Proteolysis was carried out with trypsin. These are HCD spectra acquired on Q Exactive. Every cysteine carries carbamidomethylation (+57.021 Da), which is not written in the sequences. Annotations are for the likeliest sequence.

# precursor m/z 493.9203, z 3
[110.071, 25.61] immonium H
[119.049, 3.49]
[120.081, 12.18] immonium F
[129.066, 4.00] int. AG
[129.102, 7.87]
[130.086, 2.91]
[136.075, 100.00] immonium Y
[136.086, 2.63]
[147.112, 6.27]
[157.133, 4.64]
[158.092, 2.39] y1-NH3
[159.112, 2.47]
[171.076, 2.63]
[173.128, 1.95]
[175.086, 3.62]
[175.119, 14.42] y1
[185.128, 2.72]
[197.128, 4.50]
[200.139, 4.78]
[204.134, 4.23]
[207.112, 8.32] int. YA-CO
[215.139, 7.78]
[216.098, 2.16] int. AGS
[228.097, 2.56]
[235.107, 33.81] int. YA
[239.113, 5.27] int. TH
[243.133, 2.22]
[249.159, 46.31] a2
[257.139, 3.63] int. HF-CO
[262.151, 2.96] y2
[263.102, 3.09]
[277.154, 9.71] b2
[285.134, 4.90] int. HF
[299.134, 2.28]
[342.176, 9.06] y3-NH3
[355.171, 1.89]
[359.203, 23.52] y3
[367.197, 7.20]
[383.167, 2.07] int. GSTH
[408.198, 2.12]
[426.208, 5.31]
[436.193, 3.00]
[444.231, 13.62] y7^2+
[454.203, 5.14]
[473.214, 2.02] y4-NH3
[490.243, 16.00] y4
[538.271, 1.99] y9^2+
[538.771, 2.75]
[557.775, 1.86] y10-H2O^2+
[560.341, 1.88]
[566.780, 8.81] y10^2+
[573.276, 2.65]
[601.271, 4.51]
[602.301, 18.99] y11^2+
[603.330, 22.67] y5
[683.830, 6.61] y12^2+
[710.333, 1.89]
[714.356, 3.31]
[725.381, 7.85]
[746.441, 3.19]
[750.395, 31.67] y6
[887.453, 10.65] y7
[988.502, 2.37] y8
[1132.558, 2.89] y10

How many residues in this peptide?
13 residues in total.

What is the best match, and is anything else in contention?
* IYAGSTHFLMPSR, almost certain, 99%

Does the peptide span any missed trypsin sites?
None were missed.

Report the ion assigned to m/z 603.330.
The ion y5 gives the peak at m/z 603.330; it corresponds to the last 5 residues (LMPSR), charge 1+.

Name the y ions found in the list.
y1, y2, y3, y4, y5, y6, y7, y8, y9, y10, y11 and y12.